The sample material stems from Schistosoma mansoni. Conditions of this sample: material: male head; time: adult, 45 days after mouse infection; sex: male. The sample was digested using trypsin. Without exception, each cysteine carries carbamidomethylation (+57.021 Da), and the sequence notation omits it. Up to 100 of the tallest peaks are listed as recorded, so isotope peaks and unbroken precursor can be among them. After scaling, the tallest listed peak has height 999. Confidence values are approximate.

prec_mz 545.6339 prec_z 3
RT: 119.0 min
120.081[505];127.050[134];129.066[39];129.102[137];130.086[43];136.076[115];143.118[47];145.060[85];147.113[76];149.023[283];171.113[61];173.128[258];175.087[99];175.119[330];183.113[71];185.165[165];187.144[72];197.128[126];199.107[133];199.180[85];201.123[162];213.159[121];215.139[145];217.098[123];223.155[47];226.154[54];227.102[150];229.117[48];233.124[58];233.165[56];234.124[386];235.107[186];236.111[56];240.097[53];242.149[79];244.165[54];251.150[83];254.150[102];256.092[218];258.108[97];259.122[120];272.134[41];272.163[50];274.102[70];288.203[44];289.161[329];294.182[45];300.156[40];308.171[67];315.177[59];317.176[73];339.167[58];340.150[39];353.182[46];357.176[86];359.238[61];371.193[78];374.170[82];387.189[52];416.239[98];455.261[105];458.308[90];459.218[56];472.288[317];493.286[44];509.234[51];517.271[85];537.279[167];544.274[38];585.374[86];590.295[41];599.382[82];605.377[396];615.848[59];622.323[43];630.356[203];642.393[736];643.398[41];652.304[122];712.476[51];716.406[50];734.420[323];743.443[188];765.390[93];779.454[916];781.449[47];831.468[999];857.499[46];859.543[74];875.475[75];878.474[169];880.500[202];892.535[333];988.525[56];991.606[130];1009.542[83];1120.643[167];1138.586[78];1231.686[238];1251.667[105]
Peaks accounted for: y1 = 175.119; y4 = 472.288; y5 = 585.374; y6 = 642.393; y7 = 779.454; y8 = 892.535; y9 = 991.606; y10 = 1120.643; b2 = 145.060; b3 = 274.102; b4 = 387.189; y4-NH3 = 455.261; y11-NH3 = 1231.686; y11-H2O^2+ = 615.848; b2-H2O = 127.050; b3-H2O = 256.092; b12-NH3^2+ = 622.323; int(LHG) = 308.171; int(QEV-H2O) = 339.167; int(EIQ-H2O) = 353.182; int(QEV) = 357.176; int(EIQ) = 371.193; y6 13C = 643.398
Plausible peptides:
  GSEIQEVLHGLPTVR (confident, 99%)
Elemental formula: C71H119N21O23
Monoisotopic mass: 1633.8788 Da
Precursor error: +0.7 ppm
Matched intensity: 32%
Backbone bonds with an ion: 11 of 14
Source protein: 26S proteasome non-ATPase regulatory subunit 6 (G4VGE8)
Organism: Schistosoma mansoni
Neutral mass: 1633.880 Da
Residues whose order the peaks leave open: G1-S2, P12-V14